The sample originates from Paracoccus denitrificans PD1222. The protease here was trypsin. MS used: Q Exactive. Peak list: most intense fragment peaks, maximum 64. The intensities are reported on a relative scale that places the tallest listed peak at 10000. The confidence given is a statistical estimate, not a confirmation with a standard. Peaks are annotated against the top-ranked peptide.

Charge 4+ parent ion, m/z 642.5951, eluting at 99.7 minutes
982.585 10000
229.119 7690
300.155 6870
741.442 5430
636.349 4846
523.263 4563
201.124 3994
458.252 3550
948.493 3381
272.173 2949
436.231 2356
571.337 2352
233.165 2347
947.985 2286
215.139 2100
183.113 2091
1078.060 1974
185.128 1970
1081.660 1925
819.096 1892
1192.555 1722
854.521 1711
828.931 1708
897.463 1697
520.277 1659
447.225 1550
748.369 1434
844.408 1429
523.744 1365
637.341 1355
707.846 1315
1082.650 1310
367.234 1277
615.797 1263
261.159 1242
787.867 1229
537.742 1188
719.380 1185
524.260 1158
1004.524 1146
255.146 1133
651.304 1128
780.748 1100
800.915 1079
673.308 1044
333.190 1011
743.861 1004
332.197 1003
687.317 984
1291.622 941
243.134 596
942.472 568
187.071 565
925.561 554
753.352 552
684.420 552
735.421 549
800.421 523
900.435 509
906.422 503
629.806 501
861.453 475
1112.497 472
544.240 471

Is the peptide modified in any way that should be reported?
No reportable modification.

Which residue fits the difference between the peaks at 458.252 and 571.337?
Observed difference: 113.085. Matching residue: leucine or isoleucine (L/I). Residue mass: 113.084.

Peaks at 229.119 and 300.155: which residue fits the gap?
Measured gap 71.036 versus residue mass 71.037: a match to alanine (A).

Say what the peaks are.
y2 = 272.173 | y3 = 458.252 | y4 = 571.337 | y5 = 684.420 | y6 = 741.442 | y7 = 854.521 | y8 = 925.561 | y9 = 982.585 | y10 = 1081.660 | y14 2+ = 800.421 | y15 2+ = 828.931 | y16 2+ = 897.463 | y17 2+ = 947.985 | y18 2+ = 1004.524 | y19 2+ = 1078.060 | b2 = 229.119 | b3 = 300.155 | b13 2+ = 743.861 | b18 2+ = 942.472 | y2-NH3 = 255.146 | a2 = 201.124 | AI internal = 185.128 | DA internal = 187.071 | IT internal = 215.139 | IF-CO internal = 233.165 | IF internal = 261.159 | AIF internal = 332.197 | DAIF internal = 447.225 | y17 2+ M+1 = 948.493

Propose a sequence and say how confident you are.
1. IDAIFITHGHEDHVGALGLLWPR - 99%

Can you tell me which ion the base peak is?
m/z 982.585 corresponds to y9, i.e. the last 9 residues (GALGLLWPR), charge 1+.

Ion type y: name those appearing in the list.
y2, y3, y4, y5, y6, y7, y8, y9, y10, y14, y15, y16, y17, y18 and y19.